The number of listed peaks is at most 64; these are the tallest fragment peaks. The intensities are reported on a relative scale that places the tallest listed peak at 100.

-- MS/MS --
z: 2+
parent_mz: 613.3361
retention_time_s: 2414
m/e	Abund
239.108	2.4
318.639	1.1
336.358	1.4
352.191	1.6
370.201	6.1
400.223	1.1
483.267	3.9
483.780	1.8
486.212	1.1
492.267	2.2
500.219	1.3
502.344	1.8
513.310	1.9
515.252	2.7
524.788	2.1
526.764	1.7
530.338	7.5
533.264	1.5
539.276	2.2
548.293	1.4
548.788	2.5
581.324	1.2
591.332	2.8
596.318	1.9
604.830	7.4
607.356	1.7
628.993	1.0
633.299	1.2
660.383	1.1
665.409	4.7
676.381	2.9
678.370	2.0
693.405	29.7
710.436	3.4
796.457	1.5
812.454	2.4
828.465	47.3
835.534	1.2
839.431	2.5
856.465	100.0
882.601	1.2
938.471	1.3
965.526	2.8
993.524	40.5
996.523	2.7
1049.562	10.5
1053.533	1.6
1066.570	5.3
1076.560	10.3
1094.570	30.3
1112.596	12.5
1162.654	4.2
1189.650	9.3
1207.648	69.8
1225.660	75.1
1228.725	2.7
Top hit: RLFLYYHTL (99%)
Calculated monoisotopic mass: 1224.6655 Da
Mass error: -6.4 ppm
Explained intensity: 71%
From protein: Sphingomyelin synthase-related protein 1 (SAMD8, Q96LT4)
Location: 358-366
Precursor neutral mass: 1224.658 Da
Residues whose order the peaks leave open: R1-L4
Annotation:
m/z 239.108: internal HT
m/z 352.191: y3-H2O
m/z 370.201: y3
m/z 400.223: b3-NH3
m/z 502.344: a4
m/z 513.310: b4-NH3
m/z 515.252: y4-H2O
m/z 530.338: b4
m/z 533.264: y4
m/z 539.276: b8-NH3++
m/z 604.830: precursor-NH3++
m/z 665.409: a5
m/z 676.381: b5-NH3
m/z 693.405: b5
m/z 828.465: a6
m/z 839.431: b6-NH3
m/z 856.465: b6
m/z 938.471: y7-H2O
m/z 965.526: a7
m/z 993.524: b7
m/z 1066.570: a8
m/z 1076.560: b8-H2O
m/z 1094.570: b8
m/z 1225.660: precursor

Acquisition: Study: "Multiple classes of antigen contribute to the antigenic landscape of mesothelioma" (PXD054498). Species of origin: Homo sapiens. Recorded for this sample: material: pleural effusion cells; clinical group: epithelioid malignant pleural mesothelioma; extract: HLA class I peptides (W6/32 immunoprecipitation). The peptides under study were measured in the absence of a protease digestion step. Spectrometer: Bruker Daltonics timsTOF series.